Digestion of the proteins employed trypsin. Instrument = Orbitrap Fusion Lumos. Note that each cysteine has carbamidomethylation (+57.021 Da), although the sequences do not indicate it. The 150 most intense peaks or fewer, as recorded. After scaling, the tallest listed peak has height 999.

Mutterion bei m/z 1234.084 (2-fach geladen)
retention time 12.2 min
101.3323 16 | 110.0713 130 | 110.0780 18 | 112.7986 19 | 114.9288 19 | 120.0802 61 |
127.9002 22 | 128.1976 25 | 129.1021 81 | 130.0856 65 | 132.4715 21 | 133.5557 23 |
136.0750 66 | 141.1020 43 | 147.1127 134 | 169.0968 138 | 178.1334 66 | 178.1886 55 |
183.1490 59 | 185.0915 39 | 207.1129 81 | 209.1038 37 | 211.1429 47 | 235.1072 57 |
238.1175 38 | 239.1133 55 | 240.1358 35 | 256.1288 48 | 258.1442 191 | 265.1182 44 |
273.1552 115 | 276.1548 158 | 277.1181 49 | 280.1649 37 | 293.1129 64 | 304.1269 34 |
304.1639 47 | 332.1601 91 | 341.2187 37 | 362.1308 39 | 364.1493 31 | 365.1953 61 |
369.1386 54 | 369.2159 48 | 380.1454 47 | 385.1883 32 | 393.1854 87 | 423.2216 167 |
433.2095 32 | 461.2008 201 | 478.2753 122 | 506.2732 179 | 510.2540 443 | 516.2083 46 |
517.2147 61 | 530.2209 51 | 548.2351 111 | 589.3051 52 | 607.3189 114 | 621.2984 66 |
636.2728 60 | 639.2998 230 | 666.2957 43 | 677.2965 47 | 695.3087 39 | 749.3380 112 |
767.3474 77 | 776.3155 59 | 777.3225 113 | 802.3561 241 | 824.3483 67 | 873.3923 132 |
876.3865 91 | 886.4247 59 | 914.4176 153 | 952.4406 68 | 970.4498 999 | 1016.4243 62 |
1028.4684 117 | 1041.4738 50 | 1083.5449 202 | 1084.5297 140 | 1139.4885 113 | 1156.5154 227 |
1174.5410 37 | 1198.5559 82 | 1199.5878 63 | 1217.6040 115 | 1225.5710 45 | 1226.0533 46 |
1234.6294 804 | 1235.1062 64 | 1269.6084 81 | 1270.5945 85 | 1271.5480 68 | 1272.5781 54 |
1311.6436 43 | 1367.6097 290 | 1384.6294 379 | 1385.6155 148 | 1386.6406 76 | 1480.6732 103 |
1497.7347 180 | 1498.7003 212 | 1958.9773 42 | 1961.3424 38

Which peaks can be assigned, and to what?
110.0713,imm H
120.0802,imm F
129.1021,y1-H2O+
130.0856,y1-NH3+
136.0750,imm Y
141.1020,int. PA-CO
147.1127,y1+
169.0968,int. PA
183.1490,a2+
185.0915,int. PS
207.1129,int. AY-CO
209.1038,int. AH
211.1429,b2+
235.1072,int. AY
238.1175,int. PSA-H2O
239.1133,int. HT
256.1288,int. PSA
258.1442,y2-H2O+
265.1182,int. YE-CO
276.1548,y2+
277.1181,int. FE
280.1649,b3-H2O+
293.1129,int. YE
332.1601,int. PAY
341.2187,a4+
364.1493,int. AYE
369.2159,b4+
380.1454,int. YES
393.1854,int. PSAH
423.2216,y3+
461.2008,int. PAYE
478.2753,a5+
506.2732,b5+
510.2540,y4+
548.2351,int. PAYES
589.3051,b6-H2O+
607.3189,b6+
621.2984,y5-H2O+
639.2998,y5+
749.3380,b7-H2O+
767.3474,b7+
802.3561,y6+
873.3923,y7+
886.4247,a8+
914.4176,b8+
952.4406,y8-H2O+
970.4498,y8+
1028.4684,b9+
1041.4738,y17-NH3++
1083.5449,y9+
1139.4885,b10-NH3+
1156.5154,b10+
1198.5559,y10+
1225.5710,precursor-NH3++
1269.6084,b11+
1311.6436,y11+
1367.6097,b12-NH3+
1384.6294,b12+
1480.6732,b13-NH3+
1497.7347,b13+

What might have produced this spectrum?
LPSAHTCFNQLDLPAYESFEK 99%